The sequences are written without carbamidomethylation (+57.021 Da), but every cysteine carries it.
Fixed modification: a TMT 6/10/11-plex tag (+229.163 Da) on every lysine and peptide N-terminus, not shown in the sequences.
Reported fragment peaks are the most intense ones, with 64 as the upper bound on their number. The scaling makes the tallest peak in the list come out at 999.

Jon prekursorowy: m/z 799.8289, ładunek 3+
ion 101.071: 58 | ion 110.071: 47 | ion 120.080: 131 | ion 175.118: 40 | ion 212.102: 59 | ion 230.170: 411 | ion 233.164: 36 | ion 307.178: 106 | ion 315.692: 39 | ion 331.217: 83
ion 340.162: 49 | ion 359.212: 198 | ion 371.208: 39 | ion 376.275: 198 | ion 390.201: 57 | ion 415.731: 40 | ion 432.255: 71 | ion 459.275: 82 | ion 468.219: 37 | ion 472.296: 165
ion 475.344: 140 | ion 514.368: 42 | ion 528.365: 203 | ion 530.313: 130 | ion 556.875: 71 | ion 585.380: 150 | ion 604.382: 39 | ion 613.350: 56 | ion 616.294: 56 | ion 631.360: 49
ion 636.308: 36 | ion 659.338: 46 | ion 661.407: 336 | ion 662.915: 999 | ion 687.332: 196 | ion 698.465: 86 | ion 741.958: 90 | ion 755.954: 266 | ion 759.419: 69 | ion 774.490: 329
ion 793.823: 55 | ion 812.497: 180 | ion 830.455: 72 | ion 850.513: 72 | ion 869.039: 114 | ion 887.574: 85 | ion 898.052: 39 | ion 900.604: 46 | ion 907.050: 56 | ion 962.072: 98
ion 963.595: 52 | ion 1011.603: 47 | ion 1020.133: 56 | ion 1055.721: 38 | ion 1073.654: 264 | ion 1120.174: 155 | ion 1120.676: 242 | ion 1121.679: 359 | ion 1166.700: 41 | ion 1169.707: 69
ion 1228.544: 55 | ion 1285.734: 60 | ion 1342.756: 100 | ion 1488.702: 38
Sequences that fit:
1) EILLKGPDWILGEVK | 99%
Molecular formula: C105[13C]12H192N21[15N]3O28
Calculated monoisotopic mass: 2396.4652 Da
Intensity explained: 65%
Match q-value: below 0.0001
Protein: NADH dehydrogenase [ubiquinone] flavoprotein 1, mitochondrial (NDUFV1, A0ABI7YUI9)
Precursor neutral mass: 2396.465 Da
Order not shown by the fragments: P7-D8
What each peak is:
b8++	662.915
whole tag	230.170
y4+	661.407
y5+	774.490
b9++	755.954
y7+	1073.654
b5++	528.365
y1+	376.275
b1+	359.212
b10++	812.497
b2+	472.296
b3+	585.380
y2+	475.344
b11++	869.039
y10+	1342.756
b13++	962.072
b4+	698.465
y6+	887.574
a1+	331.217
y11++	850.513
b6++	556.875
y9+	1285.734
y14++	1020.133
y12++	907.050
p-H2O+++	793.823
y13++	963.595
b14++	1011.603
y12-H2O++	898.052
y3+	604.382
b5+	1055.721

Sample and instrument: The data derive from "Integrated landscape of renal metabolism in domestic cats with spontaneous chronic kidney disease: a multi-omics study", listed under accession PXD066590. Taxonomy: Felis catus. Sample details: material: kidney medulla. Peptides were generated by digestion with trypsin. Mass spectrometer used: Orbitrap Fusion Lumos.